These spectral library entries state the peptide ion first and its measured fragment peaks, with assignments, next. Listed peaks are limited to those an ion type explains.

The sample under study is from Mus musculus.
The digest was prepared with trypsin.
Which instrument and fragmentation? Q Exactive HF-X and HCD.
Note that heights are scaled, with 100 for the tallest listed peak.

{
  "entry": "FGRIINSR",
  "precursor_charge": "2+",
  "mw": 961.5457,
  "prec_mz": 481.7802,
  "peaks": [[86.097, 82, "L/I immonium"], [112.087, 22, "R-NH3 immonium"], [120.081, 100, "F immonium"], [158.092, 17, "y1-NH3"], [175.119, 49, "y1"], [205.097, 9, "b2"], [245.125, 12, "y2-NH3"], [262.152, 9, "y2"], [343.192, 20, "b3-H2O"], [344.172, 24, "b3-NH3"], [359.166, 9, "y3-NH3"], [361.199, 15, "b3"], [371.223, 14, "y6-NH3++"], [376.194, 16, "y3"], [457.256, 9, "b4-NH3"], [472.772, 20, "p-H2O++"], [473.267, 40, "p-NH3++"], [489.277, 38, "y4"], [602.362, 29, "y5"], [701.408, 9, "b6"], [798.456, 16, "y7-NH3"]]
}
Estimated probability: 0.99